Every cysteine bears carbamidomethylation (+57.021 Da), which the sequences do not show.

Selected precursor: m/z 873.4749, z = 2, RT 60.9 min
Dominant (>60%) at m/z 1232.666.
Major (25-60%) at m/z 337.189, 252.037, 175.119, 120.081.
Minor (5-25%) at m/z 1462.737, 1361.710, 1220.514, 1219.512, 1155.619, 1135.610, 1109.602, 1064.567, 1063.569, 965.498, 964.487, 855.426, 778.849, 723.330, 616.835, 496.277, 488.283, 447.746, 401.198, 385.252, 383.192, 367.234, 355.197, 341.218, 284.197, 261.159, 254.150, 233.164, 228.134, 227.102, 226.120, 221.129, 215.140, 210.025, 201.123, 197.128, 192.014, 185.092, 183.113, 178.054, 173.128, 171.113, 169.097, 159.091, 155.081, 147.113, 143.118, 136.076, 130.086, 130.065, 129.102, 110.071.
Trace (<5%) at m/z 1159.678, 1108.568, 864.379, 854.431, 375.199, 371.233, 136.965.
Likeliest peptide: GLLTEPAVNSYLLAER - firm, 99%
Theoretical neutral mass: 1744.9359 Da
Intensity explained: 43%
Source protein: Protein-glutamine gamma-glutamyltransferase 2 (TGM2, A0ABI7XYT1)
Measured neutral mass: 1744.935 Da
Fragment ions:
imm(Y) 136.08
a2 143.12
int. PA 169.10
b2 171.11
y1 175.12
int. LT-H2O 197.13
int. LT 215.14
int. EP 227.10
b3 284.20
b4-H2O 367.23
y3 375.20
y4 488.28
b5-H2O 496.28
y11++ 616.84
y8 965.50
y9 1064.57
y10 1135.61
y11 1232.67
y12 1361.71
y13 1462.74

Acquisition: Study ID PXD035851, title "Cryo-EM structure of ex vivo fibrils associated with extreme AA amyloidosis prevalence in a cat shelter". The sample was obtained from Felis catus. Experimental condition: strain: domestic short hair; material: kidney; health: AA amyloidosis with renal failure; setting: animal shelter. Protein digestion was performed with trypsin. The mass spectrometer used was Q Exactive, with HCD as the fragmentation method.